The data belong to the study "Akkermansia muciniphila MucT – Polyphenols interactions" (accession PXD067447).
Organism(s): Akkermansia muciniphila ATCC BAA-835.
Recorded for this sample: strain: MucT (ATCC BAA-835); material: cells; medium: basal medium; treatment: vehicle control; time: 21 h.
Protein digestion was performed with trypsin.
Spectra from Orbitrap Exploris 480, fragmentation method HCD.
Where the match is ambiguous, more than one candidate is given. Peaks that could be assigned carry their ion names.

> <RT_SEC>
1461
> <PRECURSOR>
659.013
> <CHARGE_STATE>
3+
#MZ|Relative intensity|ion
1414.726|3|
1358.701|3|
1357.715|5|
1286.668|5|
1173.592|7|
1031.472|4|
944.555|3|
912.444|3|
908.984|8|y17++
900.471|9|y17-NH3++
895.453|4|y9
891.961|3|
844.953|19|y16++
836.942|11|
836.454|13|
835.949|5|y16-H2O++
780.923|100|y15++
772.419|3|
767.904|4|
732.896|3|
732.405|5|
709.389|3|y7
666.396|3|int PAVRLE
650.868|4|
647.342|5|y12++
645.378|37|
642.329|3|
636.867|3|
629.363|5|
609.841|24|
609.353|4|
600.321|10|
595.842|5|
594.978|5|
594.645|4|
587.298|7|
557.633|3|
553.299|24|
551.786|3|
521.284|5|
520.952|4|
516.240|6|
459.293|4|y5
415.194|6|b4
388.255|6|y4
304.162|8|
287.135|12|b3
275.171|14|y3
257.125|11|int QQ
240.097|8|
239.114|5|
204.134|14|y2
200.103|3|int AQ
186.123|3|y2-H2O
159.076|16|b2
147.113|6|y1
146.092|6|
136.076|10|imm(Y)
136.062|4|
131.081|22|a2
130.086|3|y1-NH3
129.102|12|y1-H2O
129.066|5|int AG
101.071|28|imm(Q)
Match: SAQQPAVRLEGESYALAGK
Chance of being right: 99%
Modified residues: none; Chemical formula: C85H139N25O29; Monoisotopic mass: 1974.0171 Da; Backbone bonds with an ion: 11 of 18; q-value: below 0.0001; Source protein: Carboxynorspermidine/carboxyspermidine decarboxylase (Amuc_1657, B2UM32); Order not shown by the fragments: S1-A2, P5-V7, R8-E10, G11-E12, S13-Y14